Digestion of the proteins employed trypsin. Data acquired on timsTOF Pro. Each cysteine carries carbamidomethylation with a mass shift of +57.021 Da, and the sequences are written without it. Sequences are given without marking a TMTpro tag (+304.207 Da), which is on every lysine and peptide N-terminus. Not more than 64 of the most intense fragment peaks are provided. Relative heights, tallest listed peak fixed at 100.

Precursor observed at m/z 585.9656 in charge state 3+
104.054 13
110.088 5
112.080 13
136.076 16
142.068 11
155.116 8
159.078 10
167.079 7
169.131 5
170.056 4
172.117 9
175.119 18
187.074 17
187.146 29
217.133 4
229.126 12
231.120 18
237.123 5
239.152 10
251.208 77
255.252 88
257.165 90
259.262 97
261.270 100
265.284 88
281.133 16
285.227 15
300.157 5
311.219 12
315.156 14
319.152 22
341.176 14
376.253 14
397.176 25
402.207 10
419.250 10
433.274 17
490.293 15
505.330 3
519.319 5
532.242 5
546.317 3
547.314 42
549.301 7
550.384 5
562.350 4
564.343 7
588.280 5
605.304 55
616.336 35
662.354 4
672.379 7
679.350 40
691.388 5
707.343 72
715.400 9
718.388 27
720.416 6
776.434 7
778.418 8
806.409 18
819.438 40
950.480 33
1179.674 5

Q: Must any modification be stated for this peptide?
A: Negative.

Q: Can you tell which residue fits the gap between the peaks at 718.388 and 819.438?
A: Observed 101.050, residue mass 101.048, matched to threonine (T).

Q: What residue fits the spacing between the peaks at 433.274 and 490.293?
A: Gap 57.019: glycine (G), residue mass 57.021.

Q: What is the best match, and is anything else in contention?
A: AGGGCVMTIGEMLR
Estimated probability: 99%
Other contenders: none

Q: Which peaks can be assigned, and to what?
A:
y1 175.119
y3 419.250
y5 605.304
y6 718.388
y7 819.438
y8 950.480
b1 376.253
b2 433.274
b3 490.293
b4 547.314
b5 707.343
b6 806.409
y5-NH3 588.280
a4 519.319
a5 679.350
a6 778.418
int(IGE) 300.157
imm(M) 104.054

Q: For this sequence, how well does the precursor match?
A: The calculated m/z is 585.9674, so the error is -3.0 ppm.

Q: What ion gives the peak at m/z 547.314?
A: m/z 547.314 = b4; the first 4 residues (AGGG), charge 1+.

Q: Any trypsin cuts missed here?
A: There are none.